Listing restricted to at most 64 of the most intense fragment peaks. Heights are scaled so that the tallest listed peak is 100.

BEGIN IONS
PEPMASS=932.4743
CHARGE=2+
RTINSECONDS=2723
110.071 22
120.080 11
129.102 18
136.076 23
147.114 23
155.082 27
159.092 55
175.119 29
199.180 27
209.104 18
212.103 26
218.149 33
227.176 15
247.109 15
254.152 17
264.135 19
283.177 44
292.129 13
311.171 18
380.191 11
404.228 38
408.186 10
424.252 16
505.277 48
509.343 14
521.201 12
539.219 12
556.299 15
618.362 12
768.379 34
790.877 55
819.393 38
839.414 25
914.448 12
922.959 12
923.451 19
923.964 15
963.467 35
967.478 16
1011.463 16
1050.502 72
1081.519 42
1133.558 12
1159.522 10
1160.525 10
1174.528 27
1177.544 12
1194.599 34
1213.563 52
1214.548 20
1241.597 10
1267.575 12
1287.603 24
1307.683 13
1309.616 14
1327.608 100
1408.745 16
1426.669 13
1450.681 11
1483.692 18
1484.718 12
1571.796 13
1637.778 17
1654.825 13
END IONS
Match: LLGPGVNYSGC(+57.02)QITWAK
Confidence: very strong, 99%
PTMs: carbamidomethylation on C11; Chemical formula: C84H130N22O24S; Theoretical neutral mass: 1862.9349 Da; Mass error: -0.5 ppm; Intensity explained: 55%; Bonds covered: 13 of 16; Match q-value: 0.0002; From protein: Signal transducer and activator of transcription 3 (STAT3, P61635); Taxon: Bos taurus; Neutral mass: 1862.934 Da
Peaks accounted for: 147.114 is y1 +K; 218.149 is y2 +A; 404.228 is y3 +W; 505.277 is y4 +T; 618.362 is y5 +I; 963.467 is y8 +GC(+57.02)Q; 1050.502 is y9 +S; 1213.563 is y10 +Y; 1327.608 is y11 +N; 1426.669 is y12 +V; 1483.692 is y13 +G; 790.877 is y14^2 +P; 1637.778 is y15 +G; 819.393 is y15^2; 227.176 is b2 +LL; 129.102 is y1-H2O; 1309.616 is y11-H2O; 199.180 is a2; 923.451 is prec-H2O^2; 923.964 is prec-NH3^2; 155.082 is internal GP; 212.103 is internal GPG; 254.152 is internal PGV; 311.171 is internal GPGV; 136.076 is imm Y; 159.092 is imm W

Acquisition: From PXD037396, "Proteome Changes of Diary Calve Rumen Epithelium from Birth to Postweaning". The sample was obtained from Bos taurus. Digested with trypsin. Instrument: Q Exactive HF; fragmentation: HCD.